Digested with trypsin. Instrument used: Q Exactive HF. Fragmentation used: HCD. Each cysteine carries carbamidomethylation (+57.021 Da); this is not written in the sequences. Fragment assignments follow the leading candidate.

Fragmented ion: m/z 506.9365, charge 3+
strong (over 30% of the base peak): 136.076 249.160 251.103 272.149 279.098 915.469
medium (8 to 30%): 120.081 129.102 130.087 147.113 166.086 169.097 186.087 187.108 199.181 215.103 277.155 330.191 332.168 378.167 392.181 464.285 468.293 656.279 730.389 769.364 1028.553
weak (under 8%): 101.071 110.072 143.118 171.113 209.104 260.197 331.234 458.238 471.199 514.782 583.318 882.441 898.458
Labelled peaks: y1+ at 147.11; y2+ at 260.20; y3+ at 331.23; y4+ at 468.29; y5+ at 583.32; y6+ at 730.39; y8+ at 915.47; y8++ at 458.24; y9+ at 1028.55; y9++ at 514.78; b2+ at 215.10; b3+ at 378.17; y1-H2O+ at 129.10; y1-NH3+ at 130.09; a2+ at 187.11; int. IG-CO at 143.12; int. IG at 171.11; int. GQ at 186.09; int. HA at 209.10; int. YL-CO at 249.16; int. DY-CO at 251.10; int. YL at 277.16; int. DY at 279.10; int. DYL at 392.18; int. FDHA at 471.20; imm(Q) at 101.07; imm(H) at 110.07; imm(F) at 120.08; imm(Y) at 136.08
ID: VDYLIGQFDHAIK (near certain, 99%)
Modifications: none; Chemical formula: C71H107N17O20; Mass error: -0.1 ppm; Bond coverage: 10 of 12; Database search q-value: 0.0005; Observed mass: 1517.788 Da; Order taken from the database: V1-D2, G6-Q7